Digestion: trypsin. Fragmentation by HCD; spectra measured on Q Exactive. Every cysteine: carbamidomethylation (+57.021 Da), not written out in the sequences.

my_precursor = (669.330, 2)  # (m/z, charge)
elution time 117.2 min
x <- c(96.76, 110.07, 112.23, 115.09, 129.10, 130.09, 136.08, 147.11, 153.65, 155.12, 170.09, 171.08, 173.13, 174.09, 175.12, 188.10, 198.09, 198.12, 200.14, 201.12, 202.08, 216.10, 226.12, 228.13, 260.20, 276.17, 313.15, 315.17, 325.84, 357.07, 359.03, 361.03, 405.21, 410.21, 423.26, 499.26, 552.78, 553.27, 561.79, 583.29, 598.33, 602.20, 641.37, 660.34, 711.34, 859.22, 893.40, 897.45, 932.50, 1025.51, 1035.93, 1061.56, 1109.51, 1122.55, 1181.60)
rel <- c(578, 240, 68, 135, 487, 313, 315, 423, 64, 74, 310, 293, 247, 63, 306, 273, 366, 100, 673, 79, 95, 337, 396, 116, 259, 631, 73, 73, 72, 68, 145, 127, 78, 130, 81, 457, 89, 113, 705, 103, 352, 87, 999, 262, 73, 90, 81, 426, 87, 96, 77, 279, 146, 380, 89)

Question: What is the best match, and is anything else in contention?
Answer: QSPQSVQCYLK (prob. 0.99)

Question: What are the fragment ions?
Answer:
  129.10 y1-H2O
  130.09 y1-NH3
  136.08 immonium Y
  147.11 y1
  188.10 a2
  198.09 b2-H2O
  216.10 b2
  260.20 y2
  313.15 b3
  315.17 internal-QSV
  423.26 y3
  552.78 y9-H2O++
  553.27 y9-NH3++
  561.79 y9++
  583.29 y4
  711.34 y5
  897.45 y7
  1025.51 y8
  1122.55 y9